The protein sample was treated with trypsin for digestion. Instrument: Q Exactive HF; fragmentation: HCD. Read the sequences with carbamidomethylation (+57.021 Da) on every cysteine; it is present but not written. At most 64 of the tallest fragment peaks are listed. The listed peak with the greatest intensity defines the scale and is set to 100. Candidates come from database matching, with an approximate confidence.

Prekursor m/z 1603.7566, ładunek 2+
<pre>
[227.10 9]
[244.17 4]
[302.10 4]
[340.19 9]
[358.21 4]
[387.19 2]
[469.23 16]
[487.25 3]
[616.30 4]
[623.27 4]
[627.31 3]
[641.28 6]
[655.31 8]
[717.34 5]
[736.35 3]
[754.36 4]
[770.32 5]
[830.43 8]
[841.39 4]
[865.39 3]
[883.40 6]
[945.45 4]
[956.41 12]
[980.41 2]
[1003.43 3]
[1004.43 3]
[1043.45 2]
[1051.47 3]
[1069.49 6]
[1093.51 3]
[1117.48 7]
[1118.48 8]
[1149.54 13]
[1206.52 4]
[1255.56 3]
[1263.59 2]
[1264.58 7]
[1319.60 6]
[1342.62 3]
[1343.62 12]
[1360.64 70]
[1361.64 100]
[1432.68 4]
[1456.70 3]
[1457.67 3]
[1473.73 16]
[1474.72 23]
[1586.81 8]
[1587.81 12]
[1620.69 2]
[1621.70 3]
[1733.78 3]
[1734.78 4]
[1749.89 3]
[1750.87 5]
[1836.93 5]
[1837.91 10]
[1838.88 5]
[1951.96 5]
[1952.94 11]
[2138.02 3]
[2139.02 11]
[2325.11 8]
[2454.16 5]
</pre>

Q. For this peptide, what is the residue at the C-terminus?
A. Lysine [K].

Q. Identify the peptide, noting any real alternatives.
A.
1. EGDIPEIEWWDSYIIPNGFDLTEENPK 0.99

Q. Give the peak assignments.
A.
- 244.17: y2+
- 358.21: y3+
- 487.25: y4+
- 616.30: y5+
- 717.34: y6+
- 830.43: y7+
- 945.45: y8+
- 1149.54: y10+
- 1263.59: y11+
- 1360.64: y12+
- 1473.73: y13+
- 1586.81: y14+
- 1749.89: y15+
- 2138.02: y18+
- 302.10: b3+
- 641.28: b6+
- 754.36: b7+
- 883.40: b8+
- 1069.49: b9+
- 1255.56: b10+
- 1620.69: b13+
- 1733.78: b14+
- 1342.62: y12-H2O+
- 1343.62: y12-NH3+
- 1456.70: y13-NH3+
- 623.27: b6-H2O+
- 736.35: b7-H2O+
- 865.39: b8-H2O+
- 1051.47: b9-H2O+
- 227.10: PE internal
- 340.19: IPE internal
- 469.23: PEIE internal
- 655.31: PEIEW internal
- 841.39: PEIEWW internal
- 1361.64: y12+ 13C
- 1474.72: y13+ 13C
- 1587.81: y14+ 13C
- 1621.70: b13+ 13C
- 1734.78: b14+ 13C

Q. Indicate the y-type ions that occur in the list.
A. y2, y3, y4, y5, y6, y7, y8, y10, y11, y12, y13, y14, y15 and y18.